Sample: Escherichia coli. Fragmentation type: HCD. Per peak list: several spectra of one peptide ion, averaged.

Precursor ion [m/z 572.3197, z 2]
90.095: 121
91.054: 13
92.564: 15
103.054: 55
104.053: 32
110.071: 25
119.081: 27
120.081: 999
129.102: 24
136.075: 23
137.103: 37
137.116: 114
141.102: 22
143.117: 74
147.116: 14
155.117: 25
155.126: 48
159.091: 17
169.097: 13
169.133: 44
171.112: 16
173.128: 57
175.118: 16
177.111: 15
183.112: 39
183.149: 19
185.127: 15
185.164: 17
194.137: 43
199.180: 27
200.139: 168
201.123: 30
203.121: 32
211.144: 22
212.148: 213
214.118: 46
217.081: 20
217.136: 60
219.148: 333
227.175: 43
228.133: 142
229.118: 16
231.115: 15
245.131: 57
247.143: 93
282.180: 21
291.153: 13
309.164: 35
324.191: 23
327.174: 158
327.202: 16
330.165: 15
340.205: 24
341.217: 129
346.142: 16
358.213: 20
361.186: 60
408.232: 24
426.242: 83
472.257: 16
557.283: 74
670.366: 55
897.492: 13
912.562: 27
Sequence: FVNILMVDGK(+8.01), 0.99
Molecular formula: C46[13C]6H86N10[15N]2O14S
Share of listed intensity explained: 77%
Bonds covered: 8 of 9
Residues the ladder does not order: F1-V2
Ion assignments: 155.126 -> y1+, 212.148 -> y2+, 327.174 -> y3+, 426.242 -> y4+, 557.283 -> y5+, 670.366 -> y6+, 897.492 -> y8+, 247.143 -> b2+, 361.186 -> b3+, 137.116 -> y1-H2O+, 194.137 -> y2-H2O+, 309.164 -> y3-H2O+, 408.232 -> y4-H2O+, 219.148 -> a2+, 199.180 -> internal-IL-CO, 200.139 -> internal-NI-CO, 203.121 -> internal-MV-CO, 214.118 -> internal-VN, 217.136 -> internal-LM-CO, 227.175 -> internal-IL, 228.133 -> internal-NI, 231.115 -> internal-MV, 245.131 -> internal-LM, 327.202 -> internal-VNI, 341.217 -> internal-NIL, 346.142 -> internal-MVD, 358.213 -> internal-ILM, 472.257 -> internal-NILM, 104.053 -> immonium M, 120.081 -> immonium F